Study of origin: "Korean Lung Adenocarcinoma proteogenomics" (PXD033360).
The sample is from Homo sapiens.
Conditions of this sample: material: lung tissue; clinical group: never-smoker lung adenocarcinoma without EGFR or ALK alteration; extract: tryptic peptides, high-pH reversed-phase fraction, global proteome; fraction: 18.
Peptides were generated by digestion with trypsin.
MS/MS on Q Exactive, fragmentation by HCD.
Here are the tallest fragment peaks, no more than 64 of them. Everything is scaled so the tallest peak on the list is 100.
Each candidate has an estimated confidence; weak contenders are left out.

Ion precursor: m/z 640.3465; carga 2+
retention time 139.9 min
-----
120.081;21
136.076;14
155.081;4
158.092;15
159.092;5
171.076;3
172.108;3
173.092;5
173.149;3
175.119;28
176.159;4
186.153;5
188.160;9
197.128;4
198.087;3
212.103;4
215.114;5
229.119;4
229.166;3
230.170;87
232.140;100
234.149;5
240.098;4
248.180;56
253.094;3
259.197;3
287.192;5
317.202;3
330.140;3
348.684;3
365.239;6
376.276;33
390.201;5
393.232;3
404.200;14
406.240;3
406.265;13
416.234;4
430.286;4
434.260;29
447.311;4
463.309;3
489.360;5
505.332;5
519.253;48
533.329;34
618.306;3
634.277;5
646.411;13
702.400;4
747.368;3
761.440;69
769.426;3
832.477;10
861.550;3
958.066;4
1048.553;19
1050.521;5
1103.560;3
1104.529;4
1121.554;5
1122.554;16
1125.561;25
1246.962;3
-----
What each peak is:
175.119,y1 +R
232.140,y2 +G
519.253,y5 +ATD
634.277,y6 +D
747.368,y7 +L
287.192,b1 +(+229.16)-G
434.260,b2 +F
533.329,b3 +V
646.411,b4 +L
761.440,b5 +D
832.477,b6 +A
1048.553,b8 +TD
158.092,y1-17
215.114,y2-17
330.140,y3-17
259.197,a1
406.265,a2
505.332,a3
155.081,int. AT-18
173.092,int. AT
229.119,int. LD
120.081,Imm-F
230.170,whole tag
Shortlist:
* (+229.16)-GFVLDATDGR - almost certain, 99%
Modifications: a TMT 6/10/11-plex tag on the N-terminus
Theoretical neutral mass: 1278.6771 Da
Explained intensity: 64%
Cleavages seen: 8 of 9
Protein: Carboxypeptidase D (CPD, O75976)
Protein positions: 798-807
Species: Homo sapiens